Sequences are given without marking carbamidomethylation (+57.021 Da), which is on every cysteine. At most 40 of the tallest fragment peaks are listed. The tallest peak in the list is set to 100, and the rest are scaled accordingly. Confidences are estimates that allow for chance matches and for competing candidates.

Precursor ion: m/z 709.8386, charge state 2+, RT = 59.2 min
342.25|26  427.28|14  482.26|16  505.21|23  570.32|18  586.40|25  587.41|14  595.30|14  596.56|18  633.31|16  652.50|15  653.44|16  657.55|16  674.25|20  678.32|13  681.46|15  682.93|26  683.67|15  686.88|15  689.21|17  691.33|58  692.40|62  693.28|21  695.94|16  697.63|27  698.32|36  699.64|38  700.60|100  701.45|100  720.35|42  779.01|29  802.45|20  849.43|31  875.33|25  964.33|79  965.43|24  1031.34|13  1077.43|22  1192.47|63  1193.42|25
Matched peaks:
y4 505.21
y5 +Q 633.31
y6 +S 720.35
y7 +E 849.43
y8 +D 964.33
y9 +I 1077.43
y10 +D 1192.47
y11 2+ +I 653.44
b3 +LID 342.25
b5 +ID 570.32
b6-H2O 681.46
a4 427.28
p-H2O 2+ 700.60
y8 13C 965.43
y10 13C 1193.42
Best match: LIDIDESQNSER
How sure: secure
Molecular formula: C57H95N17O25 | Theoretical neutral mass: 1417.6685 Da | Precursor mass error: -4.1 ppm | Matched intensity: 43% | Cleavages seen: 8 of 11 | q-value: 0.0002 | Precursor neutral mass: 1417.663 Da

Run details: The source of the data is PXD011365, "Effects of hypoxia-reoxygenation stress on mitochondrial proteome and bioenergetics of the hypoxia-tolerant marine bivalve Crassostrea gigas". Taxon: Magallana gigas. Experimental condition: material: gill mitochondria; extract: phosphoprotein-enriched mitochondrial proteins. The digesting enzyme was trypsin. Dissociation method: CID. Expect fragment mass errors of up to 0.5 m/z.